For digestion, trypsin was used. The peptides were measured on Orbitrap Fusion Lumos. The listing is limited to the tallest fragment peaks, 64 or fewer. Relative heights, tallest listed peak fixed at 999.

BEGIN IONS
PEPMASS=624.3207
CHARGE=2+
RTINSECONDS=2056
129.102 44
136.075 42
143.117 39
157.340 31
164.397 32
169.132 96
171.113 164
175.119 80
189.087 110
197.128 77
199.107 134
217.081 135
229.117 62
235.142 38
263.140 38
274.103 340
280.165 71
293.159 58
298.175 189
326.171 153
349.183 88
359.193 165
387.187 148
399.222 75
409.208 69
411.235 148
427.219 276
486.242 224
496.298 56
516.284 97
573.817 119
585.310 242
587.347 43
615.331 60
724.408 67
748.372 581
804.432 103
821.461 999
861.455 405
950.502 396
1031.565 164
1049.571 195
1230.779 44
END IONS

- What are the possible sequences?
  SEGLLYVHSSR - 99%

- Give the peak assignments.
  y1: 175.12
y3: 349.18
y4: 486.24
y5: 585.31
y5 2+: 293.16
y6: 748.37
y7: 861.46
y9: 1031.57
y9 2+: 516.28
b2: 217.08
b3: 274.10
b4: 387.19
a2: 189.09
a4: 359.19
int GL-CO: 143.12
int GL: 171.11
int YV-CO: 235.14
int YV: 263.14
imm Y: 136.08
Probably mixed in: TPVEPEVAIHR (2+, m/z 624.34): b2 199.11, b3 298.18, b4 427.22, y4 496.30, y6 724.41, y7 821.46, y8 950.50, y9 1049.57